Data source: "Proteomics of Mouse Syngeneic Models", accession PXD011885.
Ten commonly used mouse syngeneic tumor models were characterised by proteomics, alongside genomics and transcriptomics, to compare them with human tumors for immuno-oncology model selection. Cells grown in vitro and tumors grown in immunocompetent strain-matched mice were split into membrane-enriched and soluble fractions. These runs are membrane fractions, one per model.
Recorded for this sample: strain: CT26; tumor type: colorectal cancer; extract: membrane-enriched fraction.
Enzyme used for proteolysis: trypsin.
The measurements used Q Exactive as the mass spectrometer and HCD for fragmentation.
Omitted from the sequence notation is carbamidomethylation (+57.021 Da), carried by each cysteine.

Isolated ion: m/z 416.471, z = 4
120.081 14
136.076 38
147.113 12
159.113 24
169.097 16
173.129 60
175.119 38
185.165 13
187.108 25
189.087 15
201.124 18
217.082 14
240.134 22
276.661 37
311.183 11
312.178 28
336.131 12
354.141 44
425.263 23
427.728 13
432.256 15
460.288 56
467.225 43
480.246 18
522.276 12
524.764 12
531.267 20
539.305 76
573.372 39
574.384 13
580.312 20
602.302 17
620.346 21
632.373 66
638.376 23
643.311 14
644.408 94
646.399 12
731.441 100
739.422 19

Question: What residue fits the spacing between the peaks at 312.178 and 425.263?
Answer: Gap of 113.085 observed, consistent with residue mass 113.084 for leucine or isoleucine (L/I).

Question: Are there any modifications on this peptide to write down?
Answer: The answer is no.

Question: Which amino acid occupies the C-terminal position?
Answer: That is arginine (R).

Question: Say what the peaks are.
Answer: {"175.119": "y1 +R", "312.178": "y2 +H", "425.263": "y3 +L", "539.305": "y4 +N", "638.376": "y5 +V", "739.422": "y6 +T", "427.728": "y7(2+) +D", "217.082": "b2 +SE", "354.141": "b3 +H", "467.225": "b4 +L", "580.312": "b5 +I", "522.276": "y4-NH3", "336.131": "b3-H2O", "189.087": "a2"}

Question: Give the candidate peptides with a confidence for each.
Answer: SEHLIQTDTVNLHR
Est. probability: 99%
Probable second peptide in the scan: VSALSVVR, charge 2, m/z 415.76; its peaks: b2 187.108, y4 460.288, y5 573.372, y6 644.408, y7 731.441